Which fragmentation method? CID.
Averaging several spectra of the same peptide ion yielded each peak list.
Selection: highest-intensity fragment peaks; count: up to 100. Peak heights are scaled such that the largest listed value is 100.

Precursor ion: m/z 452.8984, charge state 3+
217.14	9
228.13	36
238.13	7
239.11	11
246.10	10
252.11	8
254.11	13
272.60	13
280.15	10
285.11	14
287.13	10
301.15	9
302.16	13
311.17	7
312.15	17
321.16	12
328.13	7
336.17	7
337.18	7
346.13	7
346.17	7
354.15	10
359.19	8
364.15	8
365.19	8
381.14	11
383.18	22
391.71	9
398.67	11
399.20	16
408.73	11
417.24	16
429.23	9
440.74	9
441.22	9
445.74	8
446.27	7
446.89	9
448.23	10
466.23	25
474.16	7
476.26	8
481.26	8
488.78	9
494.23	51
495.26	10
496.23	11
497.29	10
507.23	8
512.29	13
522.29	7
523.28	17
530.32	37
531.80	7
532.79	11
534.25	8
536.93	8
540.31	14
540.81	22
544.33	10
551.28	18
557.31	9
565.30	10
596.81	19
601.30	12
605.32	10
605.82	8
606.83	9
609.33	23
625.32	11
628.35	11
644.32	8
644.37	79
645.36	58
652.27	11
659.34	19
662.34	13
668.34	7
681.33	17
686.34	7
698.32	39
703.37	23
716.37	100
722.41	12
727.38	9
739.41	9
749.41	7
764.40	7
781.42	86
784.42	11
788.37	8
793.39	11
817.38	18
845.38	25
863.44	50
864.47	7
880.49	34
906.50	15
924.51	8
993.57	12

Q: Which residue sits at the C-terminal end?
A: Arginine (R)

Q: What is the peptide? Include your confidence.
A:
1) HEGGLFGFLHSR - 99%

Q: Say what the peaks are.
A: 228.13 -> int. GGL | 239.11 -> a2 | 312.15 -> b6-H2O^2+ | 321.16 -> b6^2+ | 381.14 -> b4 | 399.20 -> y3 | 446.89 -> parent-H2O^3+ | 466.23 -> a5 | 488.78 -> y8^2+ | 494.23 -> b5 | 495.26 -> y4-NH3 | 512.29 -> y4 | 601.30 -> y11-H2O^2+ | 659.34 -> y5 | 698.32 -> b7 | 716.37 -> y6 | 817.38 -> a8 | 845.38 -> b8 | 863.44 -> y7

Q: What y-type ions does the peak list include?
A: y3, y4, y5, y6, y7 and y8.

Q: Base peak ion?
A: The peak at m/z 716.37 is assigned to y6, which represents the last 6 residues (GFLHSR), charge 1+.

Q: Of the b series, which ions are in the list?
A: b4, b5, b6, b7 and b8.